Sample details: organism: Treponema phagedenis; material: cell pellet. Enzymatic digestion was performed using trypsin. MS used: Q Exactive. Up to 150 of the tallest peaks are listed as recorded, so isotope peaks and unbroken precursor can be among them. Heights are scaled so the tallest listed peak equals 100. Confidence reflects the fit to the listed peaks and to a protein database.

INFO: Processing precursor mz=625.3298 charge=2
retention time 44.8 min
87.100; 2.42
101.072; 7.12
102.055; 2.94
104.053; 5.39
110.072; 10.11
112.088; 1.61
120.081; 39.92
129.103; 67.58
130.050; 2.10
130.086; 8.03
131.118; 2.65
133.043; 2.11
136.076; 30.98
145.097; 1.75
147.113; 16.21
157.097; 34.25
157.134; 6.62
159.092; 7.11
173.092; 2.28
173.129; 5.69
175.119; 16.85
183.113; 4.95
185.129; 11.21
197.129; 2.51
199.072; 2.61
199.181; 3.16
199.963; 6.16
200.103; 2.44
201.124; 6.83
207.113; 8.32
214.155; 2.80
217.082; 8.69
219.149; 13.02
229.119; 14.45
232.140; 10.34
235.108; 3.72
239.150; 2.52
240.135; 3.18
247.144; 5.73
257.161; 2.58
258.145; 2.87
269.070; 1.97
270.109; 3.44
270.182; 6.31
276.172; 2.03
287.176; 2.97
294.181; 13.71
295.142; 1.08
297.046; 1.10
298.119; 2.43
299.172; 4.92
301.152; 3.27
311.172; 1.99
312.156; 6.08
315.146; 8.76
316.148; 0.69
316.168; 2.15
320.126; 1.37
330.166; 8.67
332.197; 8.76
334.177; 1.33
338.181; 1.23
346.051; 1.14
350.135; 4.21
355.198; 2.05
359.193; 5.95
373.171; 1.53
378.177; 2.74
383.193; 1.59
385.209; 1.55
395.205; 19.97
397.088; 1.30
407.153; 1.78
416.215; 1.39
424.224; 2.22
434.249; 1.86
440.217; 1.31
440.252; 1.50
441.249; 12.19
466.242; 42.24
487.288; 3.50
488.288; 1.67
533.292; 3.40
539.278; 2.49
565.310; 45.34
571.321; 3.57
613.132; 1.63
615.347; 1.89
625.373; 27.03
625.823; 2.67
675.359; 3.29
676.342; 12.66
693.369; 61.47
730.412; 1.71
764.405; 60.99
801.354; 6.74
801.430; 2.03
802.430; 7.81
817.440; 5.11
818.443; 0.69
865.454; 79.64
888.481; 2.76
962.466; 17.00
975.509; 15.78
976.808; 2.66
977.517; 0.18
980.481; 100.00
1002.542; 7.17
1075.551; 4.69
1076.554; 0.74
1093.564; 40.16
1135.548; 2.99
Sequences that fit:
#1 GVLDTAQVAYGR (0.99)
PTMs: none | Molecular formula: C54H88N16O18 | Theoretical neutral mass: 1248.6463 Da | Mass error: -1.0 ppm | Explained intensity: 67% | Backbone bonds with an ion: 10 of 11 | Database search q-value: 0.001 | Measured neutral mass: 1248.645 Da | Specificity: one end was not made by the enzyme | Residues the ladder does not order: G1-V2
Fragment annotation: 101.072 -> imm. Q, 112.088 -> imm. R-17, 129.103 -> a2, 136.076 -> imm. Y, 145.097 -> internal TA-28, 157.097 -> b2, 173.092 -> internal TA, 175.119 -> y1, 199.072 -> internal DT-18, 200.103 -> internal AQ, 201.124 -> internal LD-28, 207.113 -> internal AY-28, 217.082 -> internal DT, 229.119 -> internal LD, 232.140 -> y2, 235.108 -> internal AY, 270.182 -> b3, 299.172 -> internal AQV, 301.152 -> internal TAQ, 312.156 -> internal LDT-18, 330.166 -> internal LDT, 334.177 -> internal VAY, 378.177 -> y3-17, 385.209 -> b4, 395.205 -> y3, 424.224 -> y8-18^2, 466.242 -> y4, 539.278 -> b6-18, 565.310 -> y5, 676.342 -> y6-17, 693.369 -> y6, 764.405 -> y7, 865.454 -> y8, 962.466 -> y9-18, 980.481 -> y9, 1075.551 -> b11, 1076.554 -> b11 M+1, 1093.564 -> y10